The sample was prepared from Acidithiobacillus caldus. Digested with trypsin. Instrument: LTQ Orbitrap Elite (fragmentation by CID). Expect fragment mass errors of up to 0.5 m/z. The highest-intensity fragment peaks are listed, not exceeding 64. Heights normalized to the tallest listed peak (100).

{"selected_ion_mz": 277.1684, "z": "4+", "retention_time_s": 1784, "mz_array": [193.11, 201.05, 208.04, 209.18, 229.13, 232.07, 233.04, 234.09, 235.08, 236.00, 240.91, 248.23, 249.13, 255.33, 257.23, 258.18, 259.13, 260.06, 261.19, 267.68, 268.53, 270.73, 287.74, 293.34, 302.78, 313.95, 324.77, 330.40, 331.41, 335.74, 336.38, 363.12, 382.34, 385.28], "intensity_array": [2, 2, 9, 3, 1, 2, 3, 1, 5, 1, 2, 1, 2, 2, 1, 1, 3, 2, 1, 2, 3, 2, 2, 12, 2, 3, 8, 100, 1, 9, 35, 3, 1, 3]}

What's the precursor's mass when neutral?
A neutral mass of 1104.644 Da follows from (m/z − 1.00728) × 4.

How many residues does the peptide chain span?
The peptide has 9 residues.

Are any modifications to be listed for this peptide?
None.

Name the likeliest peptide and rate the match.
#1 VENHLKPLR (very high)

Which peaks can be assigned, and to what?
- 293.34: y7^3+
- 313.95: y5^2+
- 336.38: y8^3+
- 385.28: y3

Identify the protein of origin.
SoxAX cytochrome complex subunit A (BAE27_09495, A0A1E7YLZ3), residues 141 to 149 (not unique: other genes encoding it, 1).

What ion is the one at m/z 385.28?
Ion: y3. m/z: 385.28. Corresponds to the last 3 residues (PLR), charge 1+.

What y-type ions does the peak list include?
y3, y5, y7 and y8.